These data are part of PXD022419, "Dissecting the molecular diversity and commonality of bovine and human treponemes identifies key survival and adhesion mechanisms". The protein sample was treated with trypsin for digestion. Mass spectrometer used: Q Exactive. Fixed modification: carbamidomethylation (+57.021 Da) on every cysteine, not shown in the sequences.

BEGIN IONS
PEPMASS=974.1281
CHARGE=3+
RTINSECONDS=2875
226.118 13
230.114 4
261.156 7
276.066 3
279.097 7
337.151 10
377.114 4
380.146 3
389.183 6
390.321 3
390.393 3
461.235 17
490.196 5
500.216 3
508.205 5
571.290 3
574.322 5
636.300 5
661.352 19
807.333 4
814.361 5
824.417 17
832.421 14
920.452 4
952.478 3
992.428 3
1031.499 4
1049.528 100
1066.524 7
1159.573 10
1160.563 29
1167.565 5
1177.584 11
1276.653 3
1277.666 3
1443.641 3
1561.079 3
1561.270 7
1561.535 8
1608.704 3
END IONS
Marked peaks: y2 = 261.156, y4 = 461.235, y5 = 574.322, y6 = 661.352, y7 = 824.417, y8 = 952.478, y9 = 1049.528, y10 = 1177.584, y11 = 1276.653, b2 = 279.097, b3 = 380.146, b4 = 508.205, b5 = 636.300, b7 = 832.421, b9 = 1066.524, b10 = 1167.565, y10-H2O = 1159.573, y10-NH3 = 1160.563, b4-H2O = 490.196, b14-NH3^2+ = 814.361, internal-QP = 226.118, internal-TQ = 230.114, internal-CD = 276.066, internal-TCD = 377.114, internal-PQY = 389.183, y11 isotope = 1277.666
Proposed peptides: {"YDTQKPVSFTCDTTVQPQYSIAENK": "99%"}
Modifications: only the fixed ones
Formula: C127H194N32O45S
Matched intensity: 84%
Backbone bonds with an ion: 16 of 24
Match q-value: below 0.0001
Observed mass: 2919.362 Da
Order not shown by the fragments: Y1-D2, P6-V7, S8-F9, C11-T14, A22-E23, N24-K25